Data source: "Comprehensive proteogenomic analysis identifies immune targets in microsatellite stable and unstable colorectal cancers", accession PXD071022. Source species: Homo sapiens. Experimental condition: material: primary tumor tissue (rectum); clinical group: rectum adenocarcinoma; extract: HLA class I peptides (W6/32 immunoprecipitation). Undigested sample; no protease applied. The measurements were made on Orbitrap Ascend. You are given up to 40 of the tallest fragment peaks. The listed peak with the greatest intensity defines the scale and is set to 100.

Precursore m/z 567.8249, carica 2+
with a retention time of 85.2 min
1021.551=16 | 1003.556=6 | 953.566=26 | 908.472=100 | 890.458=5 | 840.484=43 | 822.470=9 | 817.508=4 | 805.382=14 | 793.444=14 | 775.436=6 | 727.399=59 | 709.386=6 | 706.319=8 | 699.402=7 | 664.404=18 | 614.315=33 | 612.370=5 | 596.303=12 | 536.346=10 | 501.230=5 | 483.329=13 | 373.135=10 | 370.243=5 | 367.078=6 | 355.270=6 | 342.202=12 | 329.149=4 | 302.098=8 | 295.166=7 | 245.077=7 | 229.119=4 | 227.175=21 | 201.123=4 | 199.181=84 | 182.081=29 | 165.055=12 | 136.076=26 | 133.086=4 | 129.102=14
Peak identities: {"182.081": "y1", "295.166": "y2", "536.346": "y4", "664.404": "y6", "793.444": "y7", "908.472": "y8", "1021.551": "y9", "227.175": "b2", "342.202": "b3", "727.399": "b7", "840.484": "b8", "953.566": "b9", "775.436": "y7-H2O", "890.458": "y8-H2O", "709.386": "b7-H2O", "822.470": "b8-H2O", "199.181": "a2", "699.402": "a7", "201.123": "LD-CO internal", "229.119": "LD internal", "245.077": "DE internal", "302.098": "DEG internal", "355.270": "KLL internal", "370.243": "GAKL internal", "373.135": "DEGA internal", "136.076": "imm Y"}
Candidates, best first:
#1 LLDEGAKLLY | 0.99
Monoisotopic mass: 1133.6332 Da; Precursor error: +1.8 ppm; Matched intensity: 79%; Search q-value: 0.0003; Neutral mass: 1133.635 Da